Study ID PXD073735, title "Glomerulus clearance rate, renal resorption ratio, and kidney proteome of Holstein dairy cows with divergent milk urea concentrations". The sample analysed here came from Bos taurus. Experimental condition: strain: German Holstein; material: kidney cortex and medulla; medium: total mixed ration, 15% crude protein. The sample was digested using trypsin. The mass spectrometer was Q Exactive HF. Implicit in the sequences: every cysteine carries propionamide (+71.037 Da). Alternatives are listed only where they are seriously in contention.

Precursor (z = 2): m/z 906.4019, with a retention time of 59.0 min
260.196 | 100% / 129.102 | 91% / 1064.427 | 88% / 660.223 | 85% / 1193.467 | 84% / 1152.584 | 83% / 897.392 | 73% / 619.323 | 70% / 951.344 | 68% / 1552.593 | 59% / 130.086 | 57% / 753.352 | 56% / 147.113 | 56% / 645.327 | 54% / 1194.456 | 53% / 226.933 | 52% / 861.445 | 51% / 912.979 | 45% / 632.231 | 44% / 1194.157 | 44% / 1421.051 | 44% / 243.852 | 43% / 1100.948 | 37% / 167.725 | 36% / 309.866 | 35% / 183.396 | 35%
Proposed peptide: [Formyl]-YDTDHSGFIETEELK
Estimated probability: 85%
Other contenders: none found
PTMs: formylation on the N-terminus | Molecular formula: C79H114N18O31 | Precursor mass error: -0.3 ppm | Matched intensity: 72% | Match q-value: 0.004 | Protein's organism: Bos taurus | Measured neutral mass: 1810.789 Da
Assignments:
129.102 → y1-H2O
130.086 → y1-NH3
147.113 → y1
260.196 → y2
619.323 → y5
632.231 → a5
645.327 → y11^2
660.223 → b5
753.352 → y13^2
861.445 → y7
897.392 → p-H2O^2
951.344 → b8
1064.427 → b9
1152.584 → y10
1193.467 → b10
1552.593 → b13